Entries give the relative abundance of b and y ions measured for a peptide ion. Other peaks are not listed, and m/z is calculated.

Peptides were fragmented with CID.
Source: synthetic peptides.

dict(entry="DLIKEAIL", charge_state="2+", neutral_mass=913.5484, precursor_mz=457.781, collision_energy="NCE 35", peaks=[(132.102,7,"y1"),(229.118,24,"b2"),(245.186,5,"y2"),(342.202,13,"b3"),(343.726,3,"y6^2"),(392.234,9,"b7^2"),(445.266,2,"y4"),(573.361,29,"y5"),(670.377,17,"b6"),(686.445,55,"y6"),(783.461,100,"b7")])

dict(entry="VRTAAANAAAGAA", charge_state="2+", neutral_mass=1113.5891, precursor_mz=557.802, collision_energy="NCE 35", peaks=[(218.114,3,"y3"),(289.151,3,"y4"),(360.188,2,"y5"),(413.730,5,"b9^2"),(428.262,4,"b4"),(449.249,8,"b10^2"),(477.759,51,"b11^2"),(499.299,16,"b5"),(513.278,100,"b12^2"),(545.268,6,"y7"),(570.336,5,"b6"),(616.305,2,"y8"),(755.416,8,"b8"),(826.453,10,"b9"),(897.490,19,"b10"),(954.512,8,"b11")])

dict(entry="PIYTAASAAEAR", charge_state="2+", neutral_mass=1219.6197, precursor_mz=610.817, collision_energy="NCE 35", peaks=[(211.144,18,"b2"),(246.156,13,"y2"),(374.207,17,"b3"),(375.199,11,"y3"),(446.236,21,"y4"),(475.255,13,"b4"),(505.749,4,"y10^2"),(517.273,21,"y5"),(546.292,26,"b5"),(604.305,16,"y6"),(617.329,14,"b6"),(675.342,82,"y7"),(704.361,9,"b7"),(746.379,39,"y8"),(775.398,5,"b8"),(846.436,6,"b9"),(847.427,51,"y9"),(975.478,6,"b10"),(1010.490,100,"y10"),(1046.515,2,"b11"),(1123.574,4,"y11")])

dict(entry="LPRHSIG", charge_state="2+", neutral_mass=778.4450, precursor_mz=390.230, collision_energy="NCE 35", peaks=[(189.123,10,"y2"),(211.144,4,"b2"),(252.656,2,"b4^2"),(276.155,6,"y3"),(296.172,33,"b5^2"),(333.688,44,"y6^2"),(352.714,100,"b6^2"),(367.245,2,"b3"),(413.214,5,"y4"),(504.304,18,"b4"),(569.315,10,"y5"),(591.336,37,"b5"),(666.368,12,"y6")])

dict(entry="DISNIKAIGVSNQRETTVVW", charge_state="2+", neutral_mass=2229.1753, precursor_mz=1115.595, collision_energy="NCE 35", peaks=[(430.193,7,"b4"),(543.277,26,"b5"),(610.307,1,"y10^2"),(670.862,2,"b13^2"),(671.372,6,"b6"),(688.352,1,"y12^2"),(742.409,29,"b7"),(748.913,3,"b14^2"),(813.434,5,"b15^2"),(844.460,8,"y15^2"),(855.493,38,"b8"),(863.958,5,"b16^2"),(890.473,14,"y7"),(901.002,4,"y16^2"),(912.515,17,"b9"),(914.482,10,"b17^2"),(958.023,4,"y17^2"),(964.016,29,"b18^2"),(1001.539,13,"y18^2"),(1011.583,11,"b10"),(1013.550,94,"b19^2"),(1018.532,5,"y8"),(1058.081,42,"y19^2"),(1098.615,9,"b11"),(1132.575,9,"y9"),(1212.658,3,"b12"),(1219.607,46,"y10"),(1318.675,13,"y11"),(1340.717,3,"b13"),(1375.696,100,"y12"),(1488.781,37,"y13"),(1496.818,3,"b14"),(1559.818,51,"y14"),(1625.861,3,"b15"),(1687.913,18,"y15"),(1726.908,1,"b16")])

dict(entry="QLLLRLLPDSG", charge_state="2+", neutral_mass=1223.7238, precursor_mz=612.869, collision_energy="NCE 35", peaks=[(242.150,2,"b2"),(312.713,5,"b5^2"),(355.234,3,"b3"),(375.151,78,"y4"),(425.797,22,"b7^2"),(468.318,3,"b4"),(474.324,3,"b8^2"),(488.235,9,"y5"),(531.837,4,"b9^2"),(548.840,2,"y10^2"),(575.353,13,"b10^2"),(601.319,2,"y6"),(624.419,2,"b5"),(737.503,7,"b6"),(757.420,3,"y7"),(850.587,100,"b7"),(870.504,4,"y8"),(983.588,5,"y9")])

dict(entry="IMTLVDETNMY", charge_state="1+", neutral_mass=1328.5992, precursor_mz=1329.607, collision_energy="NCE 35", peaks=[(427.165,2,"y3"),(459.264,1,"b4"),(528.212,1,"y4"),(558.332,5,"b5"),(657.255,1,"y5"),(673.359,6,"b6"),(772.282,6,"y6"),(802.401,9,"b7"),(871.350,5,"y7"),(903.449,8,"b8"),(984.434,3,"y8"),(1017.492,25,"b9"),(1085.482,7,"y9"),(1148.533,100,"b10")])

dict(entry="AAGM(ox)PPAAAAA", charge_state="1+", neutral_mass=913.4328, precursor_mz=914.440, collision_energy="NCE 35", peaks=[(541.244,1,"b6"),(568.309,100,"y7"),(612.281,11,"b7"),(683.318,33,"b8"),(715.344,5,"y8"),(754.355,45,"b9"),(772.366,21,"y9"),(825.392,52,"b10")])

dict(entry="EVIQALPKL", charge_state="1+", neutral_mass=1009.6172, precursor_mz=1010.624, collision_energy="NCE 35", peaks=[(342.202,11,"b3"),(357.250,28,"y3"),(470.334,22,"y4"),(541.298,100,"b5"),(654.382,77,"b6"),(669.429,8,"y6"),(751.435,3,"b7"),(782.513,17,"y7"),(879.530,6,"b8"),(881.582,10,"y8")])

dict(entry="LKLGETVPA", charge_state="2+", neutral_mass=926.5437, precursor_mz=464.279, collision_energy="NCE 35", peaks=[(187.108,100,"y2"),(242.186,25,"b2"),(286.176,7,"y3"),(355.270,5,"b3"),(371.229,2,"b7^2"),(387.224,5,"y4"),(412.292,4,"b4"),(419.755,8,"b8^2"),(516.266,3,"y5"),(541.334,11,"b5"),(573.288,3,"y6"),(642.382,7,"b6"),(686.372,33,"y7"),(741.451,64,"b7"),(814.467,2,"y8")])

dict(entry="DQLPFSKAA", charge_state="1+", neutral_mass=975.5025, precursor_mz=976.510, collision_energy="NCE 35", peaks=[(289.187,1,"y3"),(357.177,4,"b3"),(376.219,5,"y4"),(454.230,1,"b4"),(523.287,1,"y5"),(601.298,5,"b5"),(620.340,100,"y6"),(688.330,21,"b6"),(733.424,20,"y7"),(816.425,10,"b7"),(861.483,43,"y8"),(887.462,96,"b8")])

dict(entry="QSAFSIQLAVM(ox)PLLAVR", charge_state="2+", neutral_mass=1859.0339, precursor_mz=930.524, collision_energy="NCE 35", peaks=[(345.224,25,"y3"),(434.203,7,"b4"),(457.778,4,"y8^2"),(458.309,11,"y4"),(521.235,7,"b5"),(549.839,36,"y10^2"),(571.393,18,"y5"),(613.868,7,"y11^2"),(634.320,11,"b6"),(668.445,100,"y6"),(670.410,11,"y12^2"),(713.926,7,"y13^2"),(762.378,21,"b7"),(787.460,18,"y14^2"),(815.481,100,"y7"),(822.979,14,"y15^2"),(866.495,46,"y16^2"),(875.462,25,"b8"),(914.549,96,"y8"),(946.499,18,"b9"),(985.586,79,"y9"),(1045.568,32,"b10"),(1098.670,39,"y10"),(1192.603,61,"b11"),(1226.729,64,"y11"),(1289.656,4,"b12"),(1339.813,18,"y12"),(1402.740,11,"b13"),(1426.845,18,"y13"),(1515.824,25,"b14"),(1573.913,7,"y14"),(1586.861,7,"b15"),(1685.929,18,"b16")])

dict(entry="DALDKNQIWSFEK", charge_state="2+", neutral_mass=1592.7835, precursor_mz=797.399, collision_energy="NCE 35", peaks=[(276.155,5,"y2"),(300.155,4,"b3"),(415.182,8,"b4"),(423.224,12,"y3"),(469.243,1,"y7^2"),(510.256,43,"y4"),(543.277,3,"b5"),(590.311,40,"y9^2"),(647.825,29,"y10^2"),(657.320,9,"b6"),(696.335,71,"y5"),(704.367,33,"y11^2"),(724.346,2,"b12^2"),(739.886,100,"y12^2"),(785.379,9,"b7"),(809.419,20,"y6"),(898.463,25,"b8"),(937.478,19,"y7"),(1051.521,76,"y8"),(1084.542,19,"b9"),(1171.574,5,"b10"),(1179.616,21,"y9"),(1294.643,19,"y10"),(1318.643,6,"b11"),(1407.727,2,"y11"),(1447.685,9,"b12")])